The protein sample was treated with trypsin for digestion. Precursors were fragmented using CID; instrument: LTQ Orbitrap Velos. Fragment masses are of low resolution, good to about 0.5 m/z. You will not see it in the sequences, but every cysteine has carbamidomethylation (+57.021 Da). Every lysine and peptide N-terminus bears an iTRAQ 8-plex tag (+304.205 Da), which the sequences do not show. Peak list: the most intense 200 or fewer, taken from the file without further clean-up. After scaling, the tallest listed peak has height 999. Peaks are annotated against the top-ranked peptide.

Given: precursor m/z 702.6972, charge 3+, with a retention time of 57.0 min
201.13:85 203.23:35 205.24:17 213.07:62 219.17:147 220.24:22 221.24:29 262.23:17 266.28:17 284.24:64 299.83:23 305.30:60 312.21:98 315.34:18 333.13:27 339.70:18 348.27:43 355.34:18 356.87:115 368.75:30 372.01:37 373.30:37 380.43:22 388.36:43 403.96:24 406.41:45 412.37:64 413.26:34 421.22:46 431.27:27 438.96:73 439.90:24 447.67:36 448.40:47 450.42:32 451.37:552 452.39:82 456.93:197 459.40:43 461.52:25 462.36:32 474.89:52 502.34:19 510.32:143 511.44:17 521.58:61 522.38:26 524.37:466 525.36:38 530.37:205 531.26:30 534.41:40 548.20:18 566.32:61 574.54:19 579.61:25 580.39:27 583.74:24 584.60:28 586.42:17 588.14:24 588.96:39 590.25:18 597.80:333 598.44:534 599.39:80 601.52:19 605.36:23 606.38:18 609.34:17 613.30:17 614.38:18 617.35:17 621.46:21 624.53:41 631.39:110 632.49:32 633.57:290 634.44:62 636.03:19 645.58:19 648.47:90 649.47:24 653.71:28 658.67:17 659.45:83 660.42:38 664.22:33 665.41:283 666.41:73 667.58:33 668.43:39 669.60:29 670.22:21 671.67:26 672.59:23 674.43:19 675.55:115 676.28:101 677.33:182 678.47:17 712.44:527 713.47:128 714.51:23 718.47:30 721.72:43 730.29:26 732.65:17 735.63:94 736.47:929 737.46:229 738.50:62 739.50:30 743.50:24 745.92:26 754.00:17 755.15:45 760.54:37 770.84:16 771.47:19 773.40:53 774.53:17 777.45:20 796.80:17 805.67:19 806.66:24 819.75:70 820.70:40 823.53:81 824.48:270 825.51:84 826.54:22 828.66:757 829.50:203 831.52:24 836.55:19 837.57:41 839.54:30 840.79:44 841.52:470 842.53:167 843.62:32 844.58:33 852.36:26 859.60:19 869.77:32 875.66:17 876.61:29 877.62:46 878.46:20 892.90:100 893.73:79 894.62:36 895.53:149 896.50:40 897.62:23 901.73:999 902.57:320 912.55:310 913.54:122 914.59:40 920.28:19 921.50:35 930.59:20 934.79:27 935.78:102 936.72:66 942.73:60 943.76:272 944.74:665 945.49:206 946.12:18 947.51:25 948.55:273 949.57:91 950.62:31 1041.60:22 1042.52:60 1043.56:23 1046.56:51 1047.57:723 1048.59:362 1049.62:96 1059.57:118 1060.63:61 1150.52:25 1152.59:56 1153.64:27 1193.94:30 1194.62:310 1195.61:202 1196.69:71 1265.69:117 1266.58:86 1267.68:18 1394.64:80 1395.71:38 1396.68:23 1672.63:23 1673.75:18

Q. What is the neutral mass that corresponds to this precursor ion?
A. Evaluating 3 × (m/z − 1.00728) gives 2105.070 Da.

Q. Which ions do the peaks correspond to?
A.
ion	m/z
y1 +K	451.37
y2 +M(ox)	598.44
y3 +N	712.44
y3++	356.87
y4 +E	841.52
y5 +A	912.55
y5++	456.93
y6 +F	1059.57
y6++	530.37
b1 +T	406.41
b2 +C	566.32
b3 +V	665.41
b4 +A	736.47
b6 +PD	948.55
b7 +V	1047.57
b7++	524.37
b8 +F	1194.62
b8++	597.80
b9 +A	1265.69
b9++	633.57
b10 +E	1394.64
b12++ +NM(ox)	828.66
y4-H2O	823.53
y4-NH3	824.48
y5-NH3	895.53
b4-H2O	718.47
y1 iso1	452.39
y2 iso1	599.39
b3 iso1	666.41
y3 iso1	713.47
b4 iso1	737.46
y4-NH3 iso1	825.51
y4 iso1	842.53
y5-NH3 iso1	896.50
y5 iso1	913.54
b6 iso1	949.57
b7 iso1	1048.59
y6 iso1	1060.63
b8 iso1	1195.61
b9 iso1	1266.58
b10 iso1	1395.71

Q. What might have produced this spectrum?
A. TCVAPDVFAENM(ox)K, 0.99

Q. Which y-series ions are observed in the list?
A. y1, y2, y3, y4, y5 and y6.

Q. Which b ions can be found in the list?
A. b1, b2, b3, b4, b6, b7, b8, b9, b10 and b12.

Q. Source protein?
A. Hydroxymethylglutaryl-CoA synthase, cytoplasmic (Hmgcs1, P17425, Rattus norvegicus), residues 416 to 428.